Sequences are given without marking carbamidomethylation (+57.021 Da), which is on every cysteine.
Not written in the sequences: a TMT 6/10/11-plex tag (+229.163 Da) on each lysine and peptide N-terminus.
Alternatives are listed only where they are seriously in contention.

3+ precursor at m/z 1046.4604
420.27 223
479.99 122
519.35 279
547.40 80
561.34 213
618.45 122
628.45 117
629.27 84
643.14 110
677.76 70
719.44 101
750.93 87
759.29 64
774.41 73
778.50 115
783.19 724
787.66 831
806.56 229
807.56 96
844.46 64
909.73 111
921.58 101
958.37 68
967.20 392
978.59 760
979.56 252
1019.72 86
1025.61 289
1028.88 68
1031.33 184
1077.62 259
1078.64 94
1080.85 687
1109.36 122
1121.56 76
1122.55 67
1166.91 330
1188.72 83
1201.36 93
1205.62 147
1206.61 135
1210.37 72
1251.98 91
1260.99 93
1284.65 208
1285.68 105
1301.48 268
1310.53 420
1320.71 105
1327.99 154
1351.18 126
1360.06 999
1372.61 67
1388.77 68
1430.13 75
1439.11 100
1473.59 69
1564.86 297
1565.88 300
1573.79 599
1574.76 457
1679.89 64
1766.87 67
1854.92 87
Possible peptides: {"CTHSENYYSSDPM[Oxidation]DQVGDSTVVGTSR": "near certain"}
Chemical formula: C125[13C]4H198N35[15N]O51S2; Precursor mass error: +1.3 ppm; Matched intensity: 83%; Cleavages seen: 19 of 25; Protein match: Ribonuclease 3 (DROSHA, Q9NRR4); Residues: 415-440
What each peak is: y4 (420.27); y5 (519.35); y6 (618.45); y7 (719.44); y8 (806.56); y9 (921.58); y10 (978.59); y11 (1077.62); y12 (1205.62); y13 (1320.71); y15 (1564.86); y15(2+) (783.19); y16 (1679.89); y17 (1766.87); b3 (628.45); b5 (844.46); b6(2+) (479.99); b7 (1121.56); b7(2+) (561.34); b8 (1284.65); b8(2+) (643.14); b11 (1573.79); b11(2+) (787.66); b13(2+) (909.73); b14(2+) (967.20); b15(2+) (1031.33); b16(2+) (1080.85); b17(2+) (1109.36); b18(2+) (1166.91); b19(2+) (1210.37); b20(2+) (1260.99); b21(2+) (1310.53); b22(2+) (1360.06); b24(2+) (1439.11); y12-NH3 (1188.72); y8 isotope (807.56); y10 isotope (979.56); y11 isotope (1078.64); b7 isotope (1122.55); y12 isotope (1206.61); b8 isotope (1285.68); y15 isotope (1565.88); b11 isotope (1574.76)

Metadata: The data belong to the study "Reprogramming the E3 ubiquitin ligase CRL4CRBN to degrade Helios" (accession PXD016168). Sample source (organism): Homo sapiens. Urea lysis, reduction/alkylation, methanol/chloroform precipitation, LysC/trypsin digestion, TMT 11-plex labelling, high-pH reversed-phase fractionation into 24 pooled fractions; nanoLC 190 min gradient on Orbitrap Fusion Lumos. The sample: run type: fraction series; strain: Jurkat; material: cells; health: T-cell acute lymphoblastic leukemia cell line; time: 4 hours; tmt channels: vehicle (DMSO) x3, ALV1 1 µM, ALV2 1 µM; fraction: 18. Proteins were proteolysed with trypsin. The fragmentation method was CID, and the measurements were made on Orbitrap Fusion Lumos. MS2 resolution: low (0.5 m/z tolerance).